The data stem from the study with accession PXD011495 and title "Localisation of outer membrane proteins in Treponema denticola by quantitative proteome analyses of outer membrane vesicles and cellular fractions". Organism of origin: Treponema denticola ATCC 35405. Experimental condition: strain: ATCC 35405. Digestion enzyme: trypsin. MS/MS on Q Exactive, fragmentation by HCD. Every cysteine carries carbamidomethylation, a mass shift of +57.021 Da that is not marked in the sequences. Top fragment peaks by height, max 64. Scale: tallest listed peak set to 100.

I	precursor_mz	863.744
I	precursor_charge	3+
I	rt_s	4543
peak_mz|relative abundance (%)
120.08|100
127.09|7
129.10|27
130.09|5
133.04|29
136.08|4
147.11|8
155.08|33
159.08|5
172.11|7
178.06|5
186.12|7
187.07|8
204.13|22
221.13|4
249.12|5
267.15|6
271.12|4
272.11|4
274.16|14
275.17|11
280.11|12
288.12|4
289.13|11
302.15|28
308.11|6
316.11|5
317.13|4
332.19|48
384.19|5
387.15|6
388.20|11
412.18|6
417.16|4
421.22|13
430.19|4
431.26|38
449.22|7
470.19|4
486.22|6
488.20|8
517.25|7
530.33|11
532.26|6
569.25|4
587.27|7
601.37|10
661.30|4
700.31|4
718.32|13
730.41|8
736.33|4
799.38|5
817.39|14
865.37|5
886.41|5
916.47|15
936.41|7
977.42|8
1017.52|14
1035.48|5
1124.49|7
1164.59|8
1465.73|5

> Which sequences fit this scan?
CKVEGSGVCFPGFFTGEEAVVGAGK
Chance of being right: 99%
Other possibilities: none found

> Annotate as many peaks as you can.
120.08 is F immonium, 127.09 is int PG-CO, 129.10 is y1-H2O+, 130.09 is y1-NH3+, 133.04 is a1+, 147.11 is y1+, 155.08 is int PG, 159.08 is int TG, 186.12 is y2-H2O+, 187.07 is int EG, 204.13 is y2+, 221.13 is int FT-CO, 249.12 is int FT, 271.12 is b2-H2O+, 272.11 is b2-NH3+, 275.17 is y3+, 280.11 is int CF-CO, 289.13 is b2+, 302.15 is int FPG, 308.11 is int CF, 316.11 is int GEE, 317.13 is int GVC, 332.19 is y4+, 387.15 is int GEEA, 388.20 is b3+, 417.16 is int TGEE, 421.22 is y9-H2O++, 431.26 is y5+, 449.22 is int FPGF, 517.25 is b4+, 530.33 is y6+, 601.37 is y7+, 661.30 is b6+, 700.31 is b7-H2O+, 718.32 is b7+, 730.41 is y8+, 799.38 is b8-H2O+, 817.39 is b8+, 916.47 is y10+, 977.42 is b9+, 1017.52 is y11+, 1124.49 is b10+, 1164.59 is y12+, 1465.73 is y15+